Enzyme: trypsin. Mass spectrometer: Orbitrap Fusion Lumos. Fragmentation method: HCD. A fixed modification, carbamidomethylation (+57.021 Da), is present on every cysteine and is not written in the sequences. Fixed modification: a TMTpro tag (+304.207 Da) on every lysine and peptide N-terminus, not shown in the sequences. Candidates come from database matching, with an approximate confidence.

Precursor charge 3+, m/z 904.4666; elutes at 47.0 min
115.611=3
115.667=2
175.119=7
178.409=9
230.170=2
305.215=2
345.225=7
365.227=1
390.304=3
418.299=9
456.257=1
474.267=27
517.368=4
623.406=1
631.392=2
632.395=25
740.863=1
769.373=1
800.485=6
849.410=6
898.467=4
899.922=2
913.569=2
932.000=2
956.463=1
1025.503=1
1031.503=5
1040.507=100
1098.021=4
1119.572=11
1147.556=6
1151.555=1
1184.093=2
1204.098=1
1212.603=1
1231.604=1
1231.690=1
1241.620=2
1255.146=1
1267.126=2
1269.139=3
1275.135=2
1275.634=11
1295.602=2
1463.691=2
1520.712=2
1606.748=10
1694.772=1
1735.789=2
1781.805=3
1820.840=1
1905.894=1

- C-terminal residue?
  It is arginine (R).

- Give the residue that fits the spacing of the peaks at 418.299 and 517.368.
  They sit 99.069 apart, and that matches valine (V) (residue mass 99.068).

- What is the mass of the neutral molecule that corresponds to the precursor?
  The value is 2710.378 Da, the product of (m/z − 1.00728) and 3.

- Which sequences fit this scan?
  1. IVDPAISSSGPAGSYRPYDEGLR	0.99

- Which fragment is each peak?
  175.12 [y1+]; 305.22 [intact tag]; 345.23 [y3+]; 390.30 [a1+]; 418.30 [b1+]; 456.26 [y4-H2O+]; 474.27 [y4+]; 517.37 [b2+]; 632.40 [b3+]; 740.86 [y13++]; 769.37 [y14++]; 800.49 [b5+]; 849.41 [y7+]; 898.47 [precursor-H2O+++]; 899.92 [y17++]; 913.57 [b6+]; 932.00 [b16++]; 956.46 [y18++]; 1031.50 [y20-H2O++]; 1040.51 [y20++]; 1098.02 [y21++]; 1119.57 [b19++]; 1147.56 [y22++]; 1151.56 [y9-NH3+]; 1184.09 [b20++]; 1204.10 [b21-NH3++]; 1212.60 [b21++]; 1231.69 [b10+]; 1269.14 [b22++]; 1295.60 [y11-NH3+]; 1463.69 [y13-NH3+]; 1520.71 [y14-NH3+]; 1606.75 [y15-H2O+]; 1694.77 [y16-NH3+]; 1781.81 [y17-NH3+]

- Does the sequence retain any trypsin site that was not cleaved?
  Missed cleavages: none.

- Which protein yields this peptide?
  Lysosomal alpha-glucosidase (GAA, P10253), residues 441 to 463.

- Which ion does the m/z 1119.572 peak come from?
  The annotation at m/z 1119.572 is b19++, which stands for the first 19 residues (IVDPAISSSGPAGSYRPYD), charge 2+.